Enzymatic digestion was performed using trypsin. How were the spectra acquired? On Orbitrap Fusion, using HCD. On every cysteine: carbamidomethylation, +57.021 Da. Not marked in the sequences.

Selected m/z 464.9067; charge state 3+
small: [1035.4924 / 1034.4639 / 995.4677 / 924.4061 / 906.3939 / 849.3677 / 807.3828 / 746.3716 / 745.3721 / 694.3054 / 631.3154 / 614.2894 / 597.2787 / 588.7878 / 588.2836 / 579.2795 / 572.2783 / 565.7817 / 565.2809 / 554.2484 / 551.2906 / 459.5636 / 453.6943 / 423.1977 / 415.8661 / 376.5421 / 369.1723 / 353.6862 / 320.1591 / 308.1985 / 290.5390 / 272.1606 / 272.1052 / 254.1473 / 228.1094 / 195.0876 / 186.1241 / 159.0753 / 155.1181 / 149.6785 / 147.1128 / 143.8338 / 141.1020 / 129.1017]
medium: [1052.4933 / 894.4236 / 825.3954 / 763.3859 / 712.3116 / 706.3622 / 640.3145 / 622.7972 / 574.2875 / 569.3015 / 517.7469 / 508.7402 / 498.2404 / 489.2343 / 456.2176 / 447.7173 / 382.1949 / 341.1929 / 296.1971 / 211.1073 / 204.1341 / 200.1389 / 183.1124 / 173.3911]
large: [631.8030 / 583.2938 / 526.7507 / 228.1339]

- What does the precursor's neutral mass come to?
  The m/z less the proton mass (1.00728), all multiplied by 3, is 1391.698 Da.

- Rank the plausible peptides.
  {"LNIGTMGHIDHGK": "secure, 99%"}

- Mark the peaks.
  147.1128 [y1] | 204.1341 [y2] | 341.1929 [y3] | 456.2176 [y4] | 569.3015 [y5] | 706.3622 [y6] | 353.6862 [y6²⁺] | 763.3859 [y7] | 382.1949 [y7²⁺] | 894.4236 [y8] | 447.7173 [y8²⁺] | 995.4677 [y9] | 498.2404 [y9²⁺] | 1052.4933 [y10] | 526.7507 [y10²⁺] | 583.2938 [y11²⁺] | 640.3145 [y12²⁺] | 228.1339 [b2] | 129.1017 [y1-H2O] | 186.1241 [y2-H2O] | 551.2906 [y5-H2O] | 745.3721 [y7-H2O] | 489.2343 [y9-H2O²⁺] | 517.7469 [y10-H2O²⁺] | 574.2875 [y11-H2O²⁺] | 631.8030 [y12-NH3²⁺] | 211.1073 [b2-NH3] | 807.3828 [b8-NH3] | 1035.4924 [b10-NH3] | 200.1389 [a2] | 159.0753 [internal GT] | 195.0876 [internal GH] | 254.1473 [internal IGT-H2O] | 272.1606 [internal IGT] | 423.1977 [internal GHID]